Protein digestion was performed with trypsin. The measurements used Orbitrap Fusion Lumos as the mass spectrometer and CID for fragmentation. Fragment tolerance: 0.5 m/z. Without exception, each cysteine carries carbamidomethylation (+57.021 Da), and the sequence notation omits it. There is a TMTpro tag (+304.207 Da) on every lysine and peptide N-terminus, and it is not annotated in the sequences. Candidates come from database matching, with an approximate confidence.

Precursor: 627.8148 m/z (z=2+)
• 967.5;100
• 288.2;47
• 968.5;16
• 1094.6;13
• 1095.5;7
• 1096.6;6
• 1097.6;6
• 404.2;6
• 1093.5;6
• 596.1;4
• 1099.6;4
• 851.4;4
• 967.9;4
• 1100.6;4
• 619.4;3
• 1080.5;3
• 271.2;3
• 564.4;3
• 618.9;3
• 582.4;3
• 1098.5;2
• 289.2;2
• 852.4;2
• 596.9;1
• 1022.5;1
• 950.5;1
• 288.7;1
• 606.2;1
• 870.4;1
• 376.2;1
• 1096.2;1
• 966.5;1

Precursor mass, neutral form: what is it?
1253.615 Da, found by subtracting 1.00728 from the m/z and multiplying the difference by 2.

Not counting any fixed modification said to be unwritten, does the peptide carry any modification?
None to report.

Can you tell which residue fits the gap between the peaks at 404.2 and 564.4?
Peak-to-peak difference 160.2; matches cysteine (C) with carbamidomethylation, residue mass 160.0.

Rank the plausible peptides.
VCCQDIR - near certain, 99%

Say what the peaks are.
271.2  y2-NH3
288.2  y2
404.2  b1
564.4  b2
618.9  parent-H2O 2+
851.4  y6
950.5  b5-NH3
967.5  b5
1080.5  b6